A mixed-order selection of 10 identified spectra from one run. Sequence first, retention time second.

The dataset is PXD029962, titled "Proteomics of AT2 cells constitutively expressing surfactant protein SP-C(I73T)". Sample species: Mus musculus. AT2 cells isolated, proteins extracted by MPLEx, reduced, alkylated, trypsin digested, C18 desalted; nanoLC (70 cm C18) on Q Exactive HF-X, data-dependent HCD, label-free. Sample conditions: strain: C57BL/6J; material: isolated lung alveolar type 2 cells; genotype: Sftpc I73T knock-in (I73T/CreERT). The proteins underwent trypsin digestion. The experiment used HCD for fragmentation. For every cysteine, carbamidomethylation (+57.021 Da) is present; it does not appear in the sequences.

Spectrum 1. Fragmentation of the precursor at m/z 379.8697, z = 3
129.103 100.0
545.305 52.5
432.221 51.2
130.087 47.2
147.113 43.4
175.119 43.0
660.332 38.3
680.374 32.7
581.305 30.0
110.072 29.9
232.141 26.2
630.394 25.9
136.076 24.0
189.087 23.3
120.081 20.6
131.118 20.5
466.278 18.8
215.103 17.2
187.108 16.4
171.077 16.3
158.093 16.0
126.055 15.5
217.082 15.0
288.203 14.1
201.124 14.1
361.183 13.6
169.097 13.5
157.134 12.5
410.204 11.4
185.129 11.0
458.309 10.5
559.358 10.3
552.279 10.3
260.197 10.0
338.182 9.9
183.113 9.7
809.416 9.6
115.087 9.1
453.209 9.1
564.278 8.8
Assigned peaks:
  129.103 y1-H2O
  130.087 y1-NH3
  136.076 imm(Y)
  147.113 y1
  466.278 y3
  564.278 y4-NH3
  581.305 y4
  680.374 y5
  809.416 y6
Sequence: LQSEVDRYK
P(correct): 0.90
Next best: LSQEVDRYK (prob. 0.10)
The peaks leave doubt about the order of one residue pair.
RT (min): 16.9

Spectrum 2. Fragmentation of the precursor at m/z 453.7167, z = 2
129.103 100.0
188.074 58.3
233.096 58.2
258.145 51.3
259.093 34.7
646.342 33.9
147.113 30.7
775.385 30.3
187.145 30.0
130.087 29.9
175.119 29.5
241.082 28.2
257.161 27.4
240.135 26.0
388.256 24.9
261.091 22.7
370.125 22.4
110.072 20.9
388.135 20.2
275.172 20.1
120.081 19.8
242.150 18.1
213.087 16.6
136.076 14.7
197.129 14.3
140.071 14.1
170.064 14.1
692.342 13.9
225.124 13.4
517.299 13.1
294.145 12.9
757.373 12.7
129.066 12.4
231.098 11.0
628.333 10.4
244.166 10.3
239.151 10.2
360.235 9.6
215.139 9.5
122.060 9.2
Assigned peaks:
  129.103 y1-H2O
  130.087 y1-NH3
  147.113 y1
  233.096 a2
  257.161 y2-H2O
  258.145 y2-NH3
  261.091 b2
  275.172 y2
  370.125 internal-EEE-H2O
  388.135 internal-EEE
  388.256 y3
  517.299 y4
  628.333 y5-H2O
  646.342 y5
  757.373 y6-H2O
  775.385 y6
Sequence: MEEELQK
P(correct): 0.99
RT (min): 15.6

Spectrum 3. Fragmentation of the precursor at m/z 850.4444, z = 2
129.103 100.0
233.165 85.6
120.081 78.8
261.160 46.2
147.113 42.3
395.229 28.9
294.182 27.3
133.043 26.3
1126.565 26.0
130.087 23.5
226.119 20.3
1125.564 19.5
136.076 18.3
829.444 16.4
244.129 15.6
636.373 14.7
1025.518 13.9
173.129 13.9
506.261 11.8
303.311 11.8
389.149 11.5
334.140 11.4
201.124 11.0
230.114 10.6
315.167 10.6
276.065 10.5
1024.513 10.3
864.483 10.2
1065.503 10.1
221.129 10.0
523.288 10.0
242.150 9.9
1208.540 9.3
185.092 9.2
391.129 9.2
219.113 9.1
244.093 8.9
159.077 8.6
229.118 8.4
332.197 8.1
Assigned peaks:
  120.081 imm(F)
  129.103 y1-H2O
  130.087 y1-NH3
  133.043 imm(C(cam))
  147.113 y1
  201.124 internal-EV-CO
  219.113 internal-FA
  229.118 internal-EV
  230.114 internal-QT
  233.165 a2
  242.150 internal-LQ
  244.129 internal-DK
  261.160 b2
  294.182 y2
  315.167 internal-ADK
  332.197 b3
  334.140 internal-FAD
  389.149 internal-CEV
  391.129 internal-TCE
  395.229 y3
  506.261 y4-NH3
  523.288 y4
  636.373 y5
  864.483 y7
  1024.513 y8
  1125.564 y9
  1126.565 y9 iso1
Sequence: LFADKTCEVLQTFK
P(correct): 0.99
RT (min): 97.1

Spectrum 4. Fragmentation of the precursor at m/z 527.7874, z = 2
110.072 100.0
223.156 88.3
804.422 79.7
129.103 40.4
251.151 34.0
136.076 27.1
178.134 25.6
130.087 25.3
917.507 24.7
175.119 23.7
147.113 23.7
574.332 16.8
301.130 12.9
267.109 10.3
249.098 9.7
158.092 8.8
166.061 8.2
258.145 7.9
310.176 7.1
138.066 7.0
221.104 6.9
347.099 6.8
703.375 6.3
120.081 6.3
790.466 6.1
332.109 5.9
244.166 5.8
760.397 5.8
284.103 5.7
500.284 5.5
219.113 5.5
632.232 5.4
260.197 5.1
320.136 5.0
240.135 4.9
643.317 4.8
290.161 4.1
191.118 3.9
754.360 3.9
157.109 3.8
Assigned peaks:
  110.072 imm(H)
  157.109 y1-H2O
  158.092 y1-NH3
  175.119 y1
  223.156 a2
  240.135 internal-SGL-H2O
  251.151 b2
  258.145 internal-SGL
  574.332 y6
  703.375 y7
  804.422 y8
  917.507 y9
Sequence: HITESGLAAR
P(correct): 0.99
RT (min): 16.5

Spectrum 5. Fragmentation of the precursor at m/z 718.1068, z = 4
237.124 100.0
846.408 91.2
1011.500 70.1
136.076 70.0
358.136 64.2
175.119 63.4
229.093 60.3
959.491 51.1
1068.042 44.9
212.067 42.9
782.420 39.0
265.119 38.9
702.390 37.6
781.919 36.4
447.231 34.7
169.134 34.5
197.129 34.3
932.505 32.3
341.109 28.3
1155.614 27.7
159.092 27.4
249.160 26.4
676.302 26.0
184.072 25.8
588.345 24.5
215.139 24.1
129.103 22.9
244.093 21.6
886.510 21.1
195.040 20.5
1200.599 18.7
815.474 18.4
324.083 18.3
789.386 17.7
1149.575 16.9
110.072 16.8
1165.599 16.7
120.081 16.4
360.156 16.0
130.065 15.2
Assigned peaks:
  136.076 imm(Y)
  175.119 y1
  197.129 internal-IT-H2O
  212.067 b2-NH3
  215.139 internal-IT
  229.093 b2
  237.124 internal-TY-CO
  244.093 internal-NE
  265.119 internal-TY
  341.109 b3-NH3
  358.136 b3
  588.345 y5
  702.390 y6
  781.919 y13 2+
  782.420 y13 2+ iso1
  815.474 y7
  886.510 y8
  1011.500 y17 2+
  1068.042 y18 2+
  1149.575 y19 2+
Sequence: NNEITYLSEQDLRDYEALNGLKDR
P(correct): 0.99
RT (min): 104.5

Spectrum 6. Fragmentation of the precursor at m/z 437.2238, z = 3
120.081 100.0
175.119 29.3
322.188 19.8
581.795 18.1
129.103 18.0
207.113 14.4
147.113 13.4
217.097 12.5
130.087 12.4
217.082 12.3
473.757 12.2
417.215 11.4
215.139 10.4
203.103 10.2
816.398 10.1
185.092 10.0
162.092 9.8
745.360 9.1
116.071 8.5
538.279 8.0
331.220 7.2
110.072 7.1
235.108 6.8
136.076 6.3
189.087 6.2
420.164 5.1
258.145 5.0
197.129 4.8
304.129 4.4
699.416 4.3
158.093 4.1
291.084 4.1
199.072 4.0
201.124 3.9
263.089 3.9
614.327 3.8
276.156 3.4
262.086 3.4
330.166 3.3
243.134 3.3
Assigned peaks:
  120.081 imm(F)
  158.093 y1-NH3
  175.119 y1
  189.087 internal-SE-CO
  199.072 internal-SE-H2O
  207.113 a2
  215.139 internal-EI-CO
  217.082 internal-SE
  217.097 b2-H2O
  235.108 b2
  243.134 internal-EI
  330.166 internal-SEI
  331.220 y2
  417.215 y7 2+
  473.757 y8 2+
  538.279 y9 2+
  581.795 y10 2+
  745.360 y6-NH3
  816.398 y7-NH3
Sequence: FSEIASNTERR
P(correct): 0.99
RT (min): 18.6

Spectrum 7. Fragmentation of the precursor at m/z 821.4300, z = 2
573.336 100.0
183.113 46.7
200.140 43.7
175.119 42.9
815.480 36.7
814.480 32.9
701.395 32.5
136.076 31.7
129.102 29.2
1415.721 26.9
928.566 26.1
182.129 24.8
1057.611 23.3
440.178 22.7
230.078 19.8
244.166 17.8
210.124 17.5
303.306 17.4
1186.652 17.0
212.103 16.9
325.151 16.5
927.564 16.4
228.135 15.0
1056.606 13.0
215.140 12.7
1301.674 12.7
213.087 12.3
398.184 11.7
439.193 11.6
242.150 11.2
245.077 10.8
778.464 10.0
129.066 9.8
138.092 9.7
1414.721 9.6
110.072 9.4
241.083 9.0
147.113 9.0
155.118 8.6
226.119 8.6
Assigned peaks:
  175.119 y1
  200.140 a2
  210.124 b2-H2O
  215.140 internal-LT
  226.119 internal-QP
  228.135 b2
  230.078 internal-ND
  242.150 internal-LQ
  245.077 internal-DE
  325.151 b3-NH3
  439.193 b4-H2O
  440.178 b4-NH3
  573.336 y5
  701.395 y6
  814.480 y7
  927.564 y8
  1056.606 y9
  1414.721 y12
Sequence: QVNDEELLQPSLTR
P(correct): 0.99
RT (min): 78.5

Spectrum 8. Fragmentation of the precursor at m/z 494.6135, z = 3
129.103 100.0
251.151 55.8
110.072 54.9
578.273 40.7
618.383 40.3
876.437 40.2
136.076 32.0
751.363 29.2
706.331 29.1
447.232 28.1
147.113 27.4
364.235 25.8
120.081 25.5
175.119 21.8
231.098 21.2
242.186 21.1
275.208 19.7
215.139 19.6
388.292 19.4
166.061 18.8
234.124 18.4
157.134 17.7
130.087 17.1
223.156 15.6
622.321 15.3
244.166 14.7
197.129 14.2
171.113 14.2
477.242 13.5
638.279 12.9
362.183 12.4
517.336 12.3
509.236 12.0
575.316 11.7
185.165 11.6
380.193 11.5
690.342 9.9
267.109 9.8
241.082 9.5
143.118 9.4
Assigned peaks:
  110.072 imm(H)
  129.103 y1-H2O
  130.087 y1-NH3
  147.113 y1
  223.156 a2
  251.151 b2
  275.208 y2
  362.183 internal-HLE-H2O
  364.235 b3
  380.193 internal-HLE
  388.292 y3
  509.236 internal-HLEE
  517.336 y4
  618.383 y5
  622.321 b5
  751.363 b6
Sequence: IHLEEEITELKK
P(correct): 0.99
RT (min): 64.4

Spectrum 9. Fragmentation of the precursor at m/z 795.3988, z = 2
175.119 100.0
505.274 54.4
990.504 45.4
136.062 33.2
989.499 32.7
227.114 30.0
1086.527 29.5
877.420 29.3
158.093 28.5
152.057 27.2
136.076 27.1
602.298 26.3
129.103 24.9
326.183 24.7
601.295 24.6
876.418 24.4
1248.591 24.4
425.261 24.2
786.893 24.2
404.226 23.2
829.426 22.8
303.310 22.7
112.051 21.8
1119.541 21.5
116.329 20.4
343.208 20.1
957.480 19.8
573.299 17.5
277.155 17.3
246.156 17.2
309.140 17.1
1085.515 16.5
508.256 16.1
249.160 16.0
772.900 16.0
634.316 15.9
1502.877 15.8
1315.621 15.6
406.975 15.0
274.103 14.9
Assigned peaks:
  158.093 y1-NH3
  175.119 y1
  326.183 b3-NH3
  343.208 b3
  404.226 y3
  505.274 y4
  573.299 a5
  601.295 b5
  634.316 y5
  876.418 y7
  989.499 y8
  1085.515 b9
Sequence: VSREELNQETQTR
P(correct): 0.99
RT (min): 16.2

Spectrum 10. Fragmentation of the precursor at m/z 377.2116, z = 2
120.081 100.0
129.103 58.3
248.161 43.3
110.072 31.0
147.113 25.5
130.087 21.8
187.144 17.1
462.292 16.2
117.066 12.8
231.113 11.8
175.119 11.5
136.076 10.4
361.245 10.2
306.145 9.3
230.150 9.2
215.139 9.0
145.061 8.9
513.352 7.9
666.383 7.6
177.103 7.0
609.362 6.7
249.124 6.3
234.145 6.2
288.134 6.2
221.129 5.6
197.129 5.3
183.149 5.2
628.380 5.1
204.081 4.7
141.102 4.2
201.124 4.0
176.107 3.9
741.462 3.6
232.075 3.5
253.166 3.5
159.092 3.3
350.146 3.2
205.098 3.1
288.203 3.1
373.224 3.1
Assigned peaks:
  117.066 a2
  120.081 imm(F)
  129.103 y1-H2O
  130.087 y1-NH3
  145.061 b2
  147.113 y1
  177.103 internal-GF-CO
  187.144 internal-TI-CO
  197.129 internal-TI-H2O
  205.098 internal-GF
  215.139 internal-TI
  221.129 internal-FT-CO
  230.150 y2-H2O
  231.113 internal-FT-H2O
  248.161 y2
  249.124 internal-FT
  288.134 internal-GFT-H2O
  306.145 internal-GFT
  361.245 y3
  462.292 y4
  609.362 y5
  666.383 y6
Sequence: SGFTITK
P(correct): 0.99
RT (min): 34.7